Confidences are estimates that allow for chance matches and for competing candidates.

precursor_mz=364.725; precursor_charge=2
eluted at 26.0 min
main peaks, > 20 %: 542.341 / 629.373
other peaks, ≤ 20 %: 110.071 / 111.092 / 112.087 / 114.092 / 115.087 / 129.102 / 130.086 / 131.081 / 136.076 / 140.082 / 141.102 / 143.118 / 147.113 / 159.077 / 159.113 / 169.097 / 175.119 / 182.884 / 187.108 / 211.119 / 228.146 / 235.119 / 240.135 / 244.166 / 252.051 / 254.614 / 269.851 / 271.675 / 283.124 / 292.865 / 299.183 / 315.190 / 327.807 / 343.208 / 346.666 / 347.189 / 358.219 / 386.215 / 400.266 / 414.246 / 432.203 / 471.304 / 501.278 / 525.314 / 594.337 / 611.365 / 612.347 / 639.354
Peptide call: VSAARPK
How sure: 99%
Modified residues: none; Formula: C31H57N11O9; Share of listed intensity explained: 80%; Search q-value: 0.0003; Species: Dehalobacter restrictus; Stretches of unproven order: none
Peak assignments:
y1+: 147.11
y2+: 244.17
y3+: 400.27
y4+: 471.30
y5+: 542.34
y5++: 271.68
y6+: 629.37
y6++: 315.19
b2+: 187.11
y1-H2O+: 129.10
y1-NH3+: 130.09
y5-NH3+: 525.31
y6-H2O+: 611.37
y6-NH3+: 612.35
b2-H2O+: 169.10
b3-H2O+: 240.14
a2+: 159.11
SA-CO internal: 131.08
SA internal: 159.08
AR internal: 228.15
AAR internal: 299.18
SAAR internal: 386.22
Imm-R-NH3: 112.09

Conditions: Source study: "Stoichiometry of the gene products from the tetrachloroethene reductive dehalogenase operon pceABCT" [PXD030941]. In terms of species, the sample is from Dehalobacter restrictus. For digestion, trypsin was used. Fragmentation: HCD; instrument: Orbitrap Exploris 480.